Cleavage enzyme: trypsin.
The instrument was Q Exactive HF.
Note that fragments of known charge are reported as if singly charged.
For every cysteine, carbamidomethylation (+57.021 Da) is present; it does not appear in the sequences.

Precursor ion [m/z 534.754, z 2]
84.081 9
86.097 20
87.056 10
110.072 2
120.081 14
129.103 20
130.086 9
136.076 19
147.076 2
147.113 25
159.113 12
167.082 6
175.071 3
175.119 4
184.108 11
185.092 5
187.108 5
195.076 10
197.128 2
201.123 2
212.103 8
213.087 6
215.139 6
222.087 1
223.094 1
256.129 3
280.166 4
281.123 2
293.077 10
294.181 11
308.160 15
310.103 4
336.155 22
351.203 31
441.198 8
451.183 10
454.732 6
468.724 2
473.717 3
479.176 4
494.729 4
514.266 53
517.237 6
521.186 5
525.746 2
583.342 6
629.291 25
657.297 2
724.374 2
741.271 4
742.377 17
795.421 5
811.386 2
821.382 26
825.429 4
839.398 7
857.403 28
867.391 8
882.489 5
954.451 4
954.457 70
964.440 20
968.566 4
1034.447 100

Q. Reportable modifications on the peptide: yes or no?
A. Yes. On the peptide: formylation on S3.

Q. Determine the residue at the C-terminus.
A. K (lysine).

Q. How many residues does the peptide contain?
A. 9 residues in total.

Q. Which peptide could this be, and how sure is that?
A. NPS(+27.99)LDYGFK
Chance of being right: 0.90

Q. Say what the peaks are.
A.
147.113	y1
294.181	y2
351.203	y3
514.266	y4
629.291	y5
742.377	y6
857.403	y7
954.457	y8
212.103	b2
129.103	y1-H2O
130.086	y1-NH3
839.398	y7-H2O
468.724	y8-H2O++
195.076	b2-NH3
310.103	b3-NH3
87.056	a1
184.108	a2
525.746	p-H2O++
185.092	int PS(+27.99)-CO
213.087	int PS(+27.99)
441.198	int PS(+27.99)LD
84.081	imm. K-NH3
86.097	imm. L/I
120.081	imm. F
136.076	imm. Y

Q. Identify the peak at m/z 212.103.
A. m/z 212.103 is assigned as b2, that is, the first 2 residues (NP), charge 1+.

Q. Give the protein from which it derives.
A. Phenylalanine ammonia-lyase 4 (PAL4, Q9SS45), residues 439 to 447 (shared; other genes: 7).